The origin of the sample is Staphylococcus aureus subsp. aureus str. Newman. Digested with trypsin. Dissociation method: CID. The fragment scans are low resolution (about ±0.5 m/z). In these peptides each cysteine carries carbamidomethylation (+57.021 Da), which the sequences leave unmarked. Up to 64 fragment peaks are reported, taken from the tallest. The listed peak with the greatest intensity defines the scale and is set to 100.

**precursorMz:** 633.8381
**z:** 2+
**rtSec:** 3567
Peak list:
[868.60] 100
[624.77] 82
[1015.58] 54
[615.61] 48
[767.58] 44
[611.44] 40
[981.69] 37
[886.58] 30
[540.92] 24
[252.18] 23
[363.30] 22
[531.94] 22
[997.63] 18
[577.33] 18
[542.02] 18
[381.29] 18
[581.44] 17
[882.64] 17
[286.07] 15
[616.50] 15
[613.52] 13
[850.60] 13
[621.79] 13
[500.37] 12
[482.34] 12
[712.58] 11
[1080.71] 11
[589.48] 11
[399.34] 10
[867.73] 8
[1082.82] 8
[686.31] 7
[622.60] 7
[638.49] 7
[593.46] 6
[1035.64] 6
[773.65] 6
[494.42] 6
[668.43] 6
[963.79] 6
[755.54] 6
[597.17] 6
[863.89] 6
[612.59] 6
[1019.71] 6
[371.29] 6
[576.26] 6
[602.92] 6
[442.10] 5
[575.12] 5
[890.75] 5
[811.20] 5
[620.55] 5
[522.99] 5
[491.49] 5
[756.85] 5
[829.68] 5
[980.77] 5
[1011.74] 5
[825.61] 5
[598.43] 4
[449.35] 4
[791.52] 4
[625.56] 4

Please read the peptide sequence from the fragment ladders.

Since the precursor at m/z 633.8381 has charge 2+, its neutral mass is 1265.662 Da.

y series read C-terminus first; origin at water plus a proton (19.018):
y ion 252.18: +233.16 = a stretch that the mass alone does not identify
y ion 494.42: +242.24 = a gap that fits E + L/I, or K/Q + N (order open)
y ion 581.44: +87.02 = S
y ion 638.49: +57.05 = G
y ion 767.58: +129.09 = E
y ion 868.60: +101.02 = T
y ion 981.69: +113.09 = L/I
y ion 1080.71: +99.02 = V
From the last y ion to the intact peptide (MH+): 185.96 = a gap that fits W, or A + D, or E + G, or S + V (order open)

Starting from a proton (1.007), the b series reads from the N-terminus:
b ion 399.34: +398.33 = a stretch that the mass alone does not identify
b ion 500.37: +101.03 = T
b ion 686.31: +185.94 = a gap that fits W, or A + D, or E + G, or S + V (order open)
b ion 886.58: +200.27 = a gap that fits A + E, or L/I + S, or T + V (order open)
b ion 1015.58: +129.00 = E
MH+ - H2O - last b ion: 233.08 = a stretch that the mass alone does not identify

The complement of y 494.42 lies 113.32 from b 886.58: L/I

The steps fix [gap 185.96]VLTEGSLE[gap 233.16], where a mass stands for residues that they leave open. L stands for leucine or isoleucine, which have the same mass.

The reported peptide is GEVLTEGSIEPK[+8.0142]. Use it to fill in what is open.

185.96: GE, 186.064 by calculation
233.16: PK[+8.0142], 233.162 by calculation
Peptide mass: 1265.659 Da (calculated).

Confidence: 0.99
Peaks accounted for: 252.18 = y2, 363.30 = y3-H2O, 371.29 = a4, 381.29 = y3 or b4-H2O, 399.34 = b4, 482.34 = b5-H2O, 491.49 = y9^2, 494.42 = y4, 500.37 = b5, 531.94 = y10-H2O^2, 540.92 = y10^2, 581.44 = y5, 611.44 = b6-H2O, 612.59 = b6-H2O iso1, 624.77 = p-H2O^2, 638.49 = y6, 668.43 = b7-H2O, 686.31 = b7, 755.54 = b8-H2O, 767.58 = y7, 850.60 = y8-H2O, 868.60 = y8, 886.58 = b9, 981.69 = y9, 997.63 = b10-H2O, 1015.58 = b10, 1080.71 = y10